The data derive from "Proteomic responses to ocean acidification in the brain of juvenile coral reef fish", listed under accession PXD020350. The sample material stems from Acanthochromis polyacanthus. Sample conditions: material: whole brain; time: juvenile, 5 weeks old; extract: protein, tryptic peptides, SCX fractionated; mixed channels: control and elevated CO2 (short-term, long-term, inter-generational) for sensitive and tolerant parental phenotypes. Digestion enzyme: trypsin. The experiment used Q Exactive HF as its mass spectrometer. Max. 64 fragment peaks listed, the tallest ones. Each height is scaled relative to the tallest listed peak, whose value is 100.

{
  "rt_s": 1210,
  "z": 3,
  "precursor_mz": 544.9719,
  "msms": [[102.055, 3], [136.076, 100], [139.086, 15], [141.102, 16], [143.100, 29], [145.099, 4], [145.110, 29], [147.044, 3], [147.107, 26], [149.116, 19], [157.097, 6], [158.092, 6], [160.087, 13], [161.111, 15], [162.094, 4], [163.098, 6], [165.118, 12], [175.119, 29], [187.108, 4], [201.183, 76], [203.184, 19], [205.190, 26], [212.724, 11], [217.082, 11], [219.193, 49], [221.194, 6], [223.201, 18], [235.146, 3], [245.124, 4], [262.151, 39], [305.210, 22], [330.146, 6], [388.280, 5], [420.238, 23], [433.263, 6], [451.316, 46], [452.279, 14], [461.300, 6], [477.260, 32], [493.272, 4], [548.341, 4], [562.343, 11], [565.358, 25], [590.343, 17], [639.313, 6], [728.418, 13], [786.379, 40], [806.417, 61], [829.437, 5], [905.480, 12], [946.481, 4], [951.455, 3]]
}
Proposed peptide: (+304.21)-DGLTDVYNK(+304.21) - 0.99
Calculated mass: 1631.8980 Da | Error: -2.5 ppm | Cleavages seen: 7 of 8 | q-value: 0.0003 | Precursor neutral mass: 1631.894 Da | Stretches of unproven order: T4-D5
Peak labels: 136.076: imm(Y); 806.417: b5+; 451.316: y1+; 477.260: b2+; 565.358: y2+; 420.238: b1+; 305.210: intact tag; 590.343: b3+; 728.418: y3+; 905.480: b6+; 562.343: a3+